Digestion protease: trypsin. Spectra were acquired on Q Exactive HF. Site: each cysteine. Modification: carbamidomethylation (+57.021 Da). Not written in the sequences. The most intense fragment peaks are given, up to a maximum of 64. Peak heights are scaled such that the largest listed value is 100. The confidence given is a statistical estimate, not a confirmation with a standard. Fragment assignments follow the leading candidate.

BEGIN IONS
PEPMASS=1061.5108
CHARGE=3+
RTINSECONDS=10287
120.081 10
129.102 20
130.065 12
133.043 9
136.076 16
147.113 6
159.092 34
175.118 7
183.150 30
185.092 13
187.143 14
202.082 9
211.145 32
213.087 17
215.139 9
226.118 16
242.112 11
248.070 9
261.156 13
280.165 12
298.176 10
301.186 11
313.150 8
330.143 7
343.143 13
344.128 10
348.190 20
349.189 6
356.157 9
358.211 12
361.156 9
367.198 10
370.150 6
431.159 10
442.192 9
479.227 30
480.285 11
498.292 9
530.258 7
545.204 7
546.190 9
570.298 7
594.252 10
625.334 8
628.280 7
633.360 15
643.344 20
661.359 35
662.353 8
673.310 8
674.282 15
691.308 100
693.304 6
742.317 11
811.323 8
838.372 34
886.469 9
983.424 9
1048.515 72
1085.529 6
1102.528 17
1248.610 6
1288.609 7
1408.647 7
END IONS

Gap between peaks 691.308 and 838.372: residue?
With a residue mass of 147.068, phenylalanine (F) matches the gap of 147.064.

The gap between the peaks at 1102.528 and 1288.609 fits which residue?
The interval measures 186.081 and matches tryptophan (W), residue mass 186.079.

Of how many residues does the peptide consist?
28 residues long.

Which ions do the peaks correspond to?
147.113 → y1
261.156 → y2
348.190 → y3
479.227 → y4
594.252 → y5
691.308 → y6
838.372 → y7
1048.515 → y9
1248.610 → y11
1408.647 → y12
661.359 → b6
886.469 → b8
1102.528 → b10
1288.609 → b11
129.102 → y1-H2O
673.310 → y6-H2O
674.282 → y6-NH3
330.143 → b3-H2O
530.258 → b5-H2O
643.344 → b6-H2O
1085.529 → b10-NH3
633.360 → a6
183.150 → int. LP-CO
185.092 → int. PS
187.143 → int. TL-CO
202.082 → int. NS
211.145 → int. LP
213.087 → int. PD
215.139 → int. TL
226.118 → int. PQ
248.070 → int. CS
280.165 → int. PSL-H2O
298.176 → int. PSL
313.150 → int. PQS
343.143 → int. LCS-H2O
344.128 → int. PDM
358.211 → int. PLF
361.156 → int. LCS
431.159 → int. PDMS
442.192 → int. PQSE
498.292 → int. PSLSL
545.204 → int. PDMSN
742.317 → int. PQSEWN
120.081 → Imm-F
133.043 → Imm-C(cam)
136.076 → Imm-Y
159.092 → Imm-W

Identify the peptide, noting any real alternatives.
YPSLSLPQSEWNSATLCSLPLFPDMSNK [99%]

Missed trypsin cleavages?
Zero missed sites.